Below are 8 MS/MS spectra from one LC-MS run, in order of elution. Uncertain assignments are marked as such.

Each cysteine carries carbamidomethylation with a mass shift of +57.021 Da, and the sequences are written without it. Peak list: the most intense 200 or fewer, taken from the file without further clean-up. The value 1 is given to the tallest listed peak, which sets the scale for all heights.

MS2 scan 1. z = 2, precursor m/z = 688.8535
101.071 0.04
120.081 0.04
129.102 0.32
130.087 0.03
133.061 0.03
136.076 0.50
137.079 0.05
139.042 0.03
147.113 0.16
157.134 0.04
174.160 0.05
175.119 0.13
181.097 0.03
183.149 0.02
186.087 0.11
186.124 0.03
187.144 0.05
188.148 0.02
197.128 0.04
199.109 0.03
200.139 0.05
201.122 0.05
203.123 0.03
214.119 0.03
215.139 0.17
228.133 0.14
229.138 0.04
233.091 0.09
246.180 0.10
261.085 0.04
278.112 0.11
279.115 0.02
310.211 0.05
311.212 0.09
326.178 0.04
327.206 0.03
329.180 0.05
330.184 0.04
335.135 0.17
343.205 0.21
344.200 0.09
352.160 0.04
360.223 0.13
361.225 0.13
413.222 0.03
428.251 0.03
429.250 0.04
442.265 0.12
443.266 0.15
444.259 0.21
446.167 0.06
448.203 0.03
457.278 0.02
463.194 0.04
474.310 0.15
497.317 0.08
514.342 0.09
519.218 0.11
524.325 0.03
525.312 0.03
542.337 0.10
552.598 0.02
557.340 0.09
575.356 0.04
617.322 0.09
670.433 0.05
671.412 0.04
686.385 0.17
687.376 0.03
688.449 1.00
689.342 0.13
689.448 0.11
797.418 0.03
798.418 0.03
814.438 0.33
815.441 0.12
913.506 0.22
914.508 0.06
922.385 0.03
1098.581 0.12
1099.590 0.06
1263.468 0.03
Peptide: YNGQVQEITPAR with an M+1 precursor - 0.99
Monoisotopic mass: 1374.6892 Da; Backbone bonds with an ion: 9 of 11; Neutral mass: 1375.692 Da (M+1 peak)
Peak labels: immonium Y (136.076), y7 (814.438), y8 (913.506), y4 (444.259), y3 (343.205), y6 (686.385), internal-IT (215.139), b3 (335.135), internal-QV (228.133), y1 (175.119), y10 (1098.581), y7+i (815.441), internal-GQ (186.087), b2 (278.112), y5 (557.340), b4-NH3 (446.167), y10+i (1099.590), y8+i (914.508), immonium Y+i (137.079), internal-IT-CO (187.144), internal-QV-CO (200.139), y3-NH3 (326.178), internal-QV+i (229.138), b2-NH3 (261.085), b4 (463.194), internal-IT-H2O (197.128), immonium Q (101.071), internal-TP-H2O (181.097), y7-NH3 (797.418), internal-TP (199.109), y7-NH3+i (798.418), b2+i (279.115)

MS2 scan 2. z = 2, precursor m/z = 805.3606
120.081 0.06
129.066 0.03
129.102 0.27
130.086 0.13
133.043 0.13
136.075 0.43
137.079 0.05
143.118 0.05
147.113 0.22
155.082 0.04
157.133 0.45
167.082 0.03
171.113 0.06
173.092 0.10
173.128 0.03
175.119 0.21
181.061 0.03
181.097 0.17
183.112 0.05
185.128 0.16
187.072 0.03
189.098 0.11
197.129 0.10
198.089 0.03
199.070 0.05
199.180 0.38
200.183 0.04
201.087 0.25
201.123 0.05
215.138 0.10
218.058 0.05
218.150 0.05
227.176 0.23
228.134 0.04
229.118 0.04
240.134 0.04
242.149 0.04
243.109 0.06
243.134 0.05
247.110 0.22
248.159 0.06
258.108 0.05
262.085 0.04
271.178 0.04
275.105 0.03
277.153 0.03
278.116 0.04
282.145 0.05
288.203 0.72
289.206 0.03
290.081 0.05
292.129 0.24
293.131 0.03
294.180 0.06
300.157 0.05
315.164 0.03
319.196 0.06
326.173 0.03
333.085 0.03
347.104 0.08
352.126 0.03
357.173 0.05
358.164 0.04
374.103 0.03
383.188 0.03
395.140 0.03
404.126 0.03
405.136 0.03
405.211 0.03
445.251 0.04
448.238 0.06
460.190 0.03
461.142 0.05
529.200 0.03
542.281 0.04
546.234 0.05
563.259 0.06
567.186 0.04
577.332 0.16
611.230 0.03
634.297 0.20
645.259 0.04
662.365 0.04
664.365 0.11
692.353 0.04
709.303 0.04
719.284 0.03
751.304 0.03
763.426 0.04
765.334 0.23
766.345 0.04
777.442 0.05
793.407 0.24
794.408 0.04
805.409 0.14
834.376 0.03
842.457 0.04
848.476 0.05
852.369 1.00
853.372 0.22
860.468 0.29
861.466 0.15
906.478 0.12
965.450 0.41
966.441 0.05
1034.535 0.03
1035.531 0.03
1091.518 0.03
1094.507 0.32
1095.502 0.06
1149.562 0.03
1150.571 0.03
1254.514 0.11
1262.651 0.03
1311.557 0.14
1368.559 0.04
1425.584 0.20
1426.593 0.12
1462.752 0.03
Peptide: ALGGGCEISMACDIR - 0.99
Monoisotopic mass: 1608.7058 Da; Backbone bonds with an ion: 12 of 14; Neutral mass: 1608.707 Da
Peak labels: y7 (852.369), y2 (288.203), a2 (157.133), y8 (965.450), y9 (1094.507), y6 (765.334), y7+i (853.372), y1 (175.119), y13 (1425.584), y5 (634.297), b2 (185.128), y11 (1311.557), immonium C(cam) (133.043), y13+i (1426.593), y10 (1254.514), internal-EI-CO (215.138), internal-GCE (347.104), y9+i (1095.502), y4 (563.259), internal-LG (171.113), internal-GC (218.058), internal-IS-H2O (183.112), internal-IS (201.123), internal-LG-CO (143.118), y8+i (966.441), internal-CE (290.081), y4-NH3 (546.234), internal-EI (243.134), internal-DI (229.118), y12 (1368.559), internal-CE-CO (262.085), b3 (242.149), internal-LGG (228.134), y2-NH3 (271.178), y6+i (766.345), b7 (645.259), y2+i (289.206), internal-GGCE (404.126), internal-IS-CO (173.128), internal-GCEI (460.190)

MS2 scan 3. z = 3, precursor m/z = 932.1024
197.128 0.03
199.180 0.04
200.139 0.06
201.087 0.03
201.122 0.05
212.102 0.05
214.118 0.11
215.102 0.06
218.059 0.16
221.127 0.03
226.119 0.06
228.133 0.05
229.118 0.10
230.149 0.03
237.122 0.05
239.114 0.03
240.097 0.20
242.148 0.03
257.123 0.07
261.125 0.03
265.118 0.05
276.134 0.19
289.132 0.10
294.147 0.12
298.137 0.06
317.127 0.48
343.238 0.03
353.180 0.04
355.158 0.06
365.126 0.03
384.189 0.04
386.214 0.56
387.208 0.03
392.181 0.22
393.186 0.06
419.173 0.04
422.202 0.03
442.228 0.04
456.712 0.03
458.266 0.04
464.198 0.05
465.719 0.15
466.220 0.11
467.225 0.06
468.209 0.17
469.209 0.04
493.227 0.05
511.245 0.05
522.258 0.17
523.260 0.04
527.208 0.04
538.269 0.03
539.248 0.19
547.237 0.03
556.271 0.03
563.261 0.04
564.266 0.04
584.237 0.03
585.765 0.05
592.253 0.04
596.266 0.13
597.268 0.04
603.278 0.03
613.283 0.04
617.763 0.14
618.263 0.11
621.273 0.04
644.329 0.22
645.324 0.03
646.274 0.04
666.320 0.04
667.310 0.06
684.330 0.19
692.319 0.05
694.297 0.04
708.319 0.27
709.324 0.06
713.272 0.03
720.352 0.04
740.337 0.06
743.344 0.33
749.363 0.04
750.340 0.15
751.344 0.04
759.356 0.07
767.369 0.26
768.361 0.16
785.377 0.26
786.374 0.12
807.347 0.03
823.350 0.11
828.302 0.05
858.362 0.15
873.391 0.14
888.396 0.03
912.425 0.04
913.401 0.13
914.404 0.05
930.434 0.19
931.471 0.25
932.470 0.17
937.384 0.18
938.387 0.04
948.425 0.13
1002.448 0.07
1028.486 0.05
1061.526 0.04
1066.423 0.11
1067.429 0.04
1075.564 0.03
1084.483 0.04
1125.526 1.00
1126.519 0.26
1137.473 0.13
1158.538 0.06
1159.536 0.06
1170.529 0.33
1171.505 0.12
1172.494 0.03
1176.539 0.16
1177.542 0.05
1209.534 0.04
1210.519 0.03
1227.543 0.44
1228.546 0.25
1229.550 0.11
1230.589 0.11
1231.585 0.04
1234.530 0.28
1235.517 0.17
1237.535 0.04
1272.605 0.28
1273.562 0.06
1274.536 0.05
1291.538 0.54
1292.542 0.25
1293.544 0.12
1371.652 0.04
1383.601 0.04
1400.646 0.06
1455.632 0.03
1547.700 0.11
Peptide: QQLDAGATYLDVNIGPAENDGEDLM[Oxidation]K with an M+1 precursor - 0.99
Monoisotopic mass: 2792.2811 Da; Backbone bonds with an ion: 17 of 25; Neutral mass: 2793.285 Da (M+1 peak)
Peak labels: y12 (1291.538), y12-CH4SO (1227.543), y11-CH4SO (1170.529), y11 (1234.530), y6 (708.319), b8 (785.377), b8-H2O (767.369), y12-CH4SO+i (1228.546), y12+i (1292.542), y6-CH4SO (644.329), internal-YLD (392.181), b2-NH3 (240.097), b9-H2O (930.434), b7 (684.330), y2-H2O (276.134), b5-NH3 (539.248), y8 (937.384), y11+i (1235.517), y4 (522.258), b4-NH3 (468.209), b11 (1176.539), b8-NH3 (768.361), y16-NH3^2 (858.362), y11^2 (617.763), y8-CH4SO (873.391), b9 (948.425), b6-NH3 (596.266), y10 (1137.473), y2 (294.147), b8+i (786.374), y12+2i (1293.544), y11^2+i (618.263), y9 (1066.423), y7 (823.350), y12-CH4SO+2i (1229.550), y7-CH4SO (759.356), b2 (257.123), b11-H2O (1158.538), internal-GPAE (355.158), internal-YLD+i (393.186), b11-H2O+i (1159.536), y6+i (709.324), internal-PAE (298.137), internal-GPA (226.119), b7-NH3 (667.310), b11+i (1177.542), internal-TYLD (493.227), y12-NH3 (1274.536), y11-CH4SO^2 (585.765), b4-NH3+i (469.209), y4-CH4SO (458.266), b6-NH3+i (597.268), y13-NH3^2 (694.297), y9+i (1067.429), internal-LDVN (442.228), b7-H2O (666.320), y8+i (938.387), internal-PAEND (527.208), y12^2 (646.274), b13-H2O (1371.652), b3-NH3 (353.180), y4+i (523.260), b10 (1061.526), b6 (613.283), internal-PAENDG (584.237), y2-CH4SO (230.149), b5 (556.271), y6-CH4SO+i (645.324), y3-CH4SO (343.238), b2-H2O (239.114), b5-H2O (538.269)

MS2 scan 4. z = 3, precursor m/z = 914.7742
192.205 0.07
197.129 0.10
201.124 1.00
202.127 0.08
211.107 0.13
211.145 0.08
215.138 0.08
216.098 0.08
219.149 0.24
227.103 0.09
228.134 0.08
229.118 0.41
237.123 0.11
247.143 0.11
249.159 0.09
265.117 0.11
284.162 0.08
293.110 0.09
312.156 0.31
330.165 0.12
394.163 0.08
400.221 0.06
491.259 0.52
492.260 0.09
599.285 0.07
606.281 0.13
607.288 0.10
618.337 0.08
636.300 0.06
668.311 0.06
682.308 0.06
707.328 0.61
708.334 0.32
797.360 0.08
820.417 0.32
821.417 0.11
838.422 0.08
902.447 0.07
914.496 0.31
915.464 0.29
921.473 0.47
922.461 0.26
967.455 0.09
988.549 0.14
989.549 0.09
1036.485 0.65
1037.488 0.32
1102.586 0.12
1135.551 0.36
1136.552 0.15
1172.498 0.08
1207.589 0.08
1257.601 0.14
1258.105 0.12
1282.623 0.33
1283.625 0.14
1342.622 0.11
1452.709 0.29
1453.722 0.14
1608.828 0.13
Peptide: EVTYEGYGPHGVAVFVDTLTDNTTR with an M+1 precursor - 0.99
Monoisotopic mass: 2740.2980 Da; Backbone bonds with an ion: 12 of 24; Neutral mass: 2741.301 Da (M+1 peak)
Peak labels: a2 (201.124), y9 (1036.485), y6 (707.328), y4 (491.259), y8 (921.473), b2 (229.118), y10 (1135.551), y11 (1282.623), y6+i (708.334), y9+i (1037.488), y7 (820.417), b3-H2O (312.156), y13 (1452.709), internal-VF-CO (219.149), y10+i (1136.552), y13+i (1453.722), y11+i (1283.625), y15 (1608.828), y5 (606.281), b2-H2O (211.107), b3 (330.165), internal-TY (265.117), y4-H2O^2 (237.123), y7+i (821.417), internal-VF (247.143), b13-H2O (1342.622), internal-TL-H2O (197.129), y5+i (607.288), internal-YE (293.110), y4+i (492.260), a2+i (202.127), internal-TYE (394.163), internal-GVA (228.134), b11-H2O (1172.498), internal-TL (215.138), internal-NT (216.098), b12-H2O^2 (636.300)

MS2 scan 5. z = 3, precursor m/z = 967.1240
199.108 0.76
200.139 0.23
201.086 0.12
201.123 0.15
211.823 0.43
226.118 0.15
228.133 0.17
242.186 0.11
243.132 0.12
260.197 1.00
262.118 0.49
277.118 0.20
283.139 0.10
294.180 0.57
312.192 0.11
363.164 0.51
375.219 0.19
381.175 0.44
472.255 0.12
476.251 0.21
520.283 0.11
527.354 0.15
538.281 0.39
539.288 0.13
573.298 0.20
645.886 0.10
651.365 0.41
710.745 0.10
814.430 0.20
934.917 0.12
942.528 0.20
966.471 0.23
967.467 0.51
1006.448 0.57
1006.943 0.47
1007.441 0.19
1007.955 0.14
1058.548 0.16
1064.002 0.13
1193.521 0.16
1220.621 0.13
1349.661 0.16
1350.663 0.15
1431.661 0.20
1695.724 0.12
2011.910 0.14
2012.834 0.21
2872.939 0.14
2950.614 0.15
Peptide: EAPTIFNIGSTADCAEYDKYIYDLK with an M+2 precursor - 0.99
Monoisotopic mass: 2896.3477 Da; Backbone bonds with an ion: 12 of 24; Neutral mass: 2898.350 Da (M+2 peak)
Peak labels: y2 (260.197), internal-PT (199.108), internal-PTI-H2O (294.180), y17^2 (1006.448), internal-FN (262.118), y17^2+i (1006.943), b4-H2O (381.175), y5 (651.365), y4 (538.281), internal-NI-CO (200.139), internal-TIFN (476.251), y6 (814.430), internal-PTIFN (573.298), y7 (942.528), y3 (375.219), y17^2+2i (1007.441), internal-NI (228.133), y20^2 (1193.521), y10 (1349.661), y10+i (1350.663), y17 (2011.910), y17^2+3i (1007.955), y4+i (539.288), y9 (1220.621), y13 (1695.724), b2 (201.086), internal-PTI (312.192), y4-H2O (520.283), y2-H2O (242.186)

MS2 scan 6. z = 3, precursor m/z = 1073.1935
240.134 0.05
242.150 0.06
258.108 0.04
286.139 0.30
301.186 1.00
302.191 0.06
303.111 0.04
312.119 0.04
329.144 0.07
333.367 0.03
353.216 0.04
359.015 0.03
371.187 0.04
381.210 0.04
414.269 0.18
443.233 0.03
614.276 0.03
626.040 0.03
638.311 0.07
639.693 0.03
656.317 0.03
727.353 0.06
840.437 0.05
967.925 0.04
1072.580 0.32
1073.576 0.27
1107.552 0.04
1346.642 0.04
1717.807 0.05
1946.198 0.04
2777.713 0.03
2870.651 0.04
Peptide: EGVIQEALVETIGCTGMTHSAAM[Oxidation]ASEILPGK with an M+1 precursor - 0.45; else EGVIQEALVETIGCTGM[Oxidation]THSAAMASEILPGK with an M+1 precursor - 0.35; else DGIIQEALVETIGCTGM[Oxidation]THSAAMASEILPGK with an M+1 precursor - 0.10
Neutral mass: 3216.559 Da (M+1 peak)
Peak labels (top candidate): y3 (301.186), b3 (286.139), y4 (414.269), b6-H2O (638.311), internal-QEA (329.144), b7 (727.353), y3+i (302.191), internal-IQ (242.150), b8 (840.437), y17 (1717.807), y19^2 (967.925), internal-QE (258.108), internal-IQE (371.187), b4-H2O (381.210), b6 (656.317)

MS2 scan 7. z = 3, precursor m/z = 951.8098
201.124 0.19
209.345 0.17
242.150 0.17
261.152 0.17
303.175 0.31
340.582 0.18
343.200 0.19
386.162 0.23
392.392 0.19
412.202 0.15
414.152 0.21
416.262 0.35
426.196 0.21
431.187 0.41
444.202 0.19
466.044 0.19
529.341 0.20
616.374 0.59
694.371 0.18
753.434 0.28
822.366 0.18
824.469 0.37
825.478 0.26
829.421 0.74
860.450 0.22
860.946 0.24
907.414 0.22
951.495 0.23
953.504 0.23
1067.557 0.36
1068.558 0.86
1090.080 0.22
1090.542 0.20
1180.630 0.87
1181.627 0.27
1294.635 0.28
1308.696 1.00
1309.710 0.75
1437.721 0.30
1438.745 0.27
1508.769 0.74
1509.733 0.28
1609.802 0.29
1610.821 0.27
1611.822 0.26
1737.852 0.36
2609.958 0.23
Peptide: ASSNAQDGISAIQTAEGALNEAHSILQR with an M+1 precursor - 0.99
Monoisotopic mass: 2851.4060 Da; Backbone bonds with an ion: 16 of 27; Neutral mass: 2852.408 Da (M+1 peak)
Peak labels: y12 (1308.696), y10 (1180.630), y9+i (1068.558), y12+i (1309.710), y14 (1508.769), y5 (616.374), b5 (431.187), y7 (824.469), y9 (1067.557), y16 (1737.852), y3 (416.262), y2 (303.175), y13 (1437.721), y15 (1609.802), y6 (753.434), y13+i (1438.745), y10+i (1181.627), y15+i (1610.821), y7+i (825.478), y15+2i (1611.822), y16-H2O^2+i (860.946), y8 (953.504), y16-H2O^2 (860.450), y21^2 (1090.080), b5-NH3 (414.152), y4 (529.341), internal-IS (201.124), internal-IQT (343.200), internal-IQ (242.150)

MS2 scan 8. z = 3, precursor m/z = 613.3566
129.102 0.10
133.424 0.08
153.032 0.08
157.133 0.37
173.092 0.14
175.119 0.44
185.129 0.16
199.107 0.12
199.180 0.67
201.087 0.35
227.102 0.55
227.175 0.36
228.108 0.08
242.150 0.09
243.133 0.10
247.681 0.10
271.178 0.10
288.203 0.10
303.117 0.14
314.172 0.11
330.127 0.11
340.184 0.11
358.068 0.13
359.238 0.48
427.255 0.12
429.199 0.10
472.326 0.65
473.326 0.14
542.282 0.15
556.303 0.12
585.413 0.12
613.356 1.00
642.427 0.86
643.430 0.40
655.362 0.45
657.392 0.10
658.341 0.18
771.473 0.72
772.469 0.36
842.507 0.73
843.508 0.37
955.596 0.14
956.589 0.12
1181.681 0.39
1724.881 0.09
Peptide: LLEAEVPEIAEGLIAIR with an M+2 precursor - 0.99
Monoisotopic mass: 1835.0404 Da; Backbone bonds with an ion: 13 of 16; Neutral mass: 1837.048 Da (M+2 peak)
Peak labels: y6 (642.427), y8 (842.507), y7 (771.473), a2 (199.180), y4 (472.326), internal-PE (227.102), y3 (359.238), b6 (655.362), y1 (175.119), y6+i (643.430), y11 (1181.681), y8+i (843.508), internal-IA-CO (157.133), b2 (227.175), y7+i (772.469), internal-EA (201.087), internal-IA (185.129), internal-EA-CO (173.092), y4+i (473.326), y9 (955.596), b4 (427.255), b5 (556.303), y9+i (956.589), internal-PE-CO (199.107), y5 (585.413), internal-EAE (330.127), internal-PEI (340.184), internal-LEA (314.172), internal-LE (243.133), y2 (288.203), internal-EAEV (429.199), y2-NH3 (271.178), internal-PE+i (228.108)

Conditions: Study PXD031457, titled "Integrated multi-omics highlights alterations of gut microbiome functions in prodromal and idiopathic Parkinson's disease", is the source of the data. Digestion of the proteins employed trypsin. Instrument = Q Exactive HF.